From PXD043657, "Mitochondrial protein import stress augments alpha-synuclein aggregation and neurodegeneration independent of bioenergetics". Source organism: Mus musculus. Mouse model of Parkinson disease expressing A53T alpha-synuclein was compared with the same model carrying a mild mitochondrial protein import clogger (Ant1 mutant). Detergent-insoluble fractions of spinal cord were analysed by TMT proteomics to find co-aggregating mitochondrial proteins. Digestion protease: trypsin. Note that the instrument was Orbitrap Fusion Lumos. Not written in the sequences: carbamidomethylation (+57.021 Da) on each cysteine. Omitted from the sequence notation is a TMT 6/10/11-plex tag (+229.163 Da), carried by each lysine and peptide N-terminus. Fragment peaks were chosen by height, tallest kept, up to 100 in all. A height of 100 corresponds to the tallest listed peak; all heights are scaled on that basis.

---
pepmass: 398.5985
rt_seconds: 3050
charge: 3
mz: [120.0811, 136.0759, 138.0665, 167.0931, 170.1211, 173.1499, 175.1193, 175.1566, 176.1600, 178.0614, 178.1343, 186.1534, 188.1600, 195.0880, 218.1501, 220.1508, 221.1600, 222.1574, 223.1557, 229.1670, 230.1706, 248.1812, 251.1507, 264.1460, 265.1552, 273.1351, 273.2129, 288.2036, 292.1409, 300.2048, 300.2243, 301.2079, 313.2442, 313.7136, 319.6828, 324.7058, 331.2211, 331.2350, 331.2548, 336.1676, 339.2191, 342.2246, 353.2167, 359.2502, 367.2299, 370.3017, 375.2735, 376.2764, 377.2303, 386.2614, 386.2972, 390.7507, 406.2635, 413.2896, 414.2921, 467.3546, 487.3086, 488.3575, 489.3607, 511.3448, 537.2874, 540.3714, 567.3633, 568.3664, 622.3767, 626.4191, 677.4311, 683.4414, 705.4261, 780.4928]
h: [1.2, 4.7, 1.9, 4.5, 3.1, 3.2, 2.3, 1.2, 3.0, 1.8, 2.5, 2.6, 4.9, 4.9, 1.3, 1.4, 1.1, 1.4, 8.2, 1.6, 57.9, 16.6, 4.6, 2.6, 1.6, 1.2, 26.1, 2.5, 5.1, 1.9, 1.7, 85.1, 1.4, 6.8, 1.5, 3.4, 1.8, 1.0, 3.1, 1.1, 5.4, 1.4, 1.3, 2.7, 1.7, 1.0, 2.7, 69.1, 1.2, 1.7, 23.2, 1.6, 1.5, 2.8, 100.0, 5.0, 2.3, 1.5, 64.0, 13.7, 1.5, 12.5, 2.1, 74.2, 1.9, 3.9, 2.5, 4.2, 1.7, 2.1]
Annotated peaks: y1 = 376.2764, y2 = 489.3607, y3 = 626.4191, y3++ = 313.7136, y4 = 683.4414, y4++ = 342.2246, y5 = 780.4928, y5++ = 390.7507, b1 = 301.2079, b2 = 414.2921, b3 = 511.3448, b4 = 568.3664, b5 = 705.4261, b5++ = 353.2167, y1-NH3 = 359.2502, a1 = 273.2129, a2 = 386.2972, a4 = 540.3714, a5 = 677.4311, int. GH-CO = 167.0931, int. GH = 195.0880, int. HL-CO = 223.1557, int. HL = 251.1507, int. PGH = 292.1409, intact tag = 230.1706
Match: ALPGHLK
Match probability: 99%
PTMs: only the fixed ones; Precursor error: +3.3 ppm; Explained intensity: 84%; Cleavages seen: 6 of 6; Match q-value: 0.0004; Neutral mass: 1192.774 Da; Residues whose order the peaks leave open: none